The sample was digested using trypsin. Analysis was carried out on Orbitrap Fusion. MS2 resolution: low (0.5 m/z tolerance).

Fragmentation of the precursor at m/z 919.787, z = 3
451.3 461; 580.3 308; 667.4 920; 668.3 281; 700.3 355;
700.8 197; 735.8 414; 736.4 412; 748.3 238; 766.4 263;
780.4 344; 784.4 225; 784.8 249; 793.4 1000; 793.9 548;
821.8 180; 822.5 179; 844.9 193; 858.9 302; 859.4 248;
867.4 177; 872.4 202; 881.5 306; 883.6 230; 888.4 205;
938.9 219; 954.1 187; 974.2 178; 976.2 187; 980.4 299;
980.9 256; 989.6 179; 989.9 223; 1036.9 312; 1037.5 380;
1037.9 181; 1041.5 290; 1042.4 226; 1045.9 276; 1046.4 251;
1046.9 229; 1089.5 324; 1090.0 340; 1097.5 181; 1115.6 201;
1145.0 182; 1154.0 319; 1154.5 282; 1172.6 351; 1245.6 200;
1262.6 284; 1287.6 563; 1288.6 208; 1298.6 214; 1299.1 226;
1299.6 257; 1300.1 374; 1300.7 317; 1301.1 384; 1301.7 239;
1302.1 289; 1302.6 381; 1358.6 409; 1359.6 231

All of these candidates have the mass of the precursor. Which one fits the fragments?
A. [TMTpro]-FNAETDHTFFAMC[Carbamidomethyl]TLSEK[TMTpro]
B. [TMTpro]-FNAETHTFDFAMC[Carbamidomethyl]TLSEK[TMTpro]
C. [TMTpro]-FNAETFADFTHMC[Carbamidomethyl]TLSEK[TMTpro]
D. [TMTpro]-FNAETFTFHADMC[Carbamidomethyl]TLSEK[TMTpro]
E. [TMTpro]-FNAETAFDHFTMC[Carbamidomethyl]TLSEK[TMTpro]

D.

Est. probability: 99%
Ion assignments: 793.4: b11 2+ | 667.4: y3 | 1287.6: y8 | 451.3: y1 | 735.8: b10 2+ | 1358.6: y9 | 700.3: b9 2+ | 1172.6: y7 | 780.4: y4 | 1090.0: b16 2+ | 1036.9: b15-H2O 2+ | 580.3: y2 | 881.5: y5 | 858.9: b12 2+ | 1041.5: y6 | 1262.6: b8 | 1154.5: b17 2+ or y7-H2O | 668.3: y3 13C | 1045.9: b15 2+ | 766.4: b4 | 748.3: y10 2+ or b4-H2O | 1359.6: y9 13C | 1042.4: y6 13C | 784.4: b11-H2O 2+ | 989.9: b14 2+ | 938.9: b13 2+ | 1288.6: y8 13C | 872.4: y12 2+ | 1115.6: b7 | 1245.6: b8-NH3 | 1097.5: b7-H2O | 821.8: y11 2+ | 867.4: b5